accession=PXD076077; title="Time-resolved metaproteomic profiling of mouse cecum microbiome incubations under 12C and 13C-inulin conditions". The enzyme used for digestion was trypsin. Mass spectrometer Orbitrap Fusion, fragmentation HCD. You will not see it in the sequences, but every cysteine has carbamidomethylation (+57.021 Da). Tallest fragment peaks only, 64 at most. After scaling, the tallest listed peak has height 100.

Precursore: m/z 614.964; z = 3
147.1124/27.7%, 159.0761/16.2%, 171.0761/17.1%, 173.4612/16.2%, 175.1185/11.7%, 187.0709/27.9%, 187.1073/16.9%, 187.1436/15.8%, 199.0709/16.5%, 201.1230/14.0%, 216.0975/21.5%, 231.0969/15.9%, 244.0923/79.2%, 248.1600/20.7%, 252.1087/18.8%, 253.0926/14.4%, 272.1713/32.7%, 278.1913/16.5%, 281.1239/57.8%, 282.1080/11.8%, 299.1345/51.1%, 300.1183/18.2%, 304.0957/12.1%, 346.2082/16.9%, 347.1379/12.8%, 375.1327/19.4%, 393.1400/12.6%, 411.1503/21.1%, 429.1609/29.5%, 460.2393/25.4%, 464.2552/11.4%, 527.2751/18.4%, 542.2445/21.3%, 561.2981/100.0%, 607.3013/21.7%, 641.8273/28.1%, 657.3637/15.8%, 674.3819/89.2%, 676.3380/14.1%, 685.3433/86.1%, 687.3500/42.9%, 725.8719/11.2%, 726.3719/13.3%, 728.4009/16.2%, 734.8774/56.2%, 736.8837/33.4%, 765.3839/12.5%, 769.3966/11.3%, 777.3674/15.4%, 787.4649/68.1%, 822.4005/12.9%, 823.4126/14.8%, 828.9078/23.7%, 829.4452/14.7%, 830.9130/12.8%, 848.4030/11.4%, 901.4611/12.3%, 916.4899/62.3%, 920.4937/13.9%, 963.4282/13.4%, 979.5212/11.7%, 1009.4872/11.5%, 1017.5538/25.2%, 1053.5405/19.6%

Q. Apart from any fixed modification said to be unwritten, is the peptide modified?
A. No, there is none to report.

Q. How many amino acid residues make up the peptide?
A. It has 19 residues.

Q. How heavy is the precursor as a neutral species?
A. 1841.870 Da, i.e. (m/z − 1.00728) × 3.

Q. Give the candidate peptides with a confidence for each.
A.
1. ADGMVSGATHSTANTVRPA (confidence 99%)

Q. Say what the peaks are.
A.
- a2, 159.08
- b2, 187.07
- y2, 187.11
- a3, 216.10
- b3, 244.09
- internal DGM, 304.10
- a4, 347.14
- b4, 375.13
- y10++, 527.28
- y13++, 641.83
- y6, 657.36
- y14-H2O++, 676.34
- y14++, 685.34
- y15-H2O++, 725.87
- y15-H2O++ 13C, 726.37
- y7, 728.40
- y15++, 734.88
- y8, 829.45
- y9, 916.49
- y10, 1053.54

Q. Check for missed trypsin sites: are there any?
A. There are none.

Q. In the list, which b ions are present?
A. b2, b3 and b4.

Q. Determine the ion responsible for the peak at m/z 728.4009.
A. The peak at m/z 728.4009 is the ion y7, which here means the last 7 residues (ANTVRPA), charge 1+.

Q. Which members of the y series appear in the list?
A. y2, y6, y7, y8, y9, y10, y13, y14 and y15.